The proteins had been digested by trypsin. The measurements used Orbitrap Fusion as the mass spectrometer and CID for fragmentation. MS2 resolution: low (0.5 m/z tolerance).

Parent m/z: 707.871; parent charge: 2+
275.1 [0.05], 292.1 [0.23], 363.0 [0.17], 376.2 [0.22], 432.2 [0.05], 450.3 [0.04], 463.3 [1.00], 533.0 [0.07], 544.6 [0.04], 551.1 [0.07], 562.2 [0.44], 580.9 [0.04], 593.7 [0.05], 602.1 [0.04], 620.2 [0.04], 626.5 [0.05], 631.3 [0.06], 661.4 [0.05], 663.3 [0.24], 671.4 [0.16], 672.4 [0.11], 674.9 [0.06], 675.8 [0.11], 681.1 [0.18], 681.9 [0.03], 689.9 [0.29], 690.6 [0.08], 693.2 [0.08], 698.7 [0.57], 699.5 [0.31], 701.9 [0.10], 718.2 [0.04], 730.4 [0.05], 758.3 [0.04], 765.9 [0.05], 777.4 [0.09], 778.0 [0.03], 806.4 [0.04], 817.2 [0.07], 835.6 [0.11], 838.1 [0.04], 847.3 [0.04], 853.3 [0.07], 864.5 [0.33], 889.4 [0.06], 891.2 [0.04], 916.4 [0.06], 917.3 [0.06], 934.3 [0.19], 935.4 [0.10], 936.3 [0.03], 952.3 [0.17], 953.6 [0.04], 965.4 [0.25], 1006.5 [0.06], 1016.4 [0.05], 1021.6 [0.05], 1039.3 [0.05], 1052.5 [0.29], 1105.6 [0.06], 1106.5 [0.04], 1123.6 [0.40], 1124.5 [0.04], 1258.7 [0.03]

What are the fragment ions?
275.1	b2-17
292.1	b2
363.0	b3
376.2	y1
432.2	b4-18
463.3	y2
551.1	b5
562.2	y3
620.2	b6-18
663.3	y4
698.7	precursor-18(2+)
777.4	y5
847.3	y6-17
853.3	b8
864.5	y6
934.3	b9-18
935.4	b9-18+i
952.3	b9
965.4	y7
1039.3	b10
1052.5	y8
1123.6	y9
1124.5	y9+i

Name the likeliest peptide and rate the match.
* YQASTSNTVSK[TMT6plex] (confidence 99%)

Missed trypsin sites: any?
No.

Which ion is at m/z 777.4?
You are looking at y5 at m/z 777.4, which corresponds to the last 5 residues (NTVSK), charge 1+.

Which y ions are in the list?
y1, y2, y3, y4, y5, y6, y7, y8 and y9.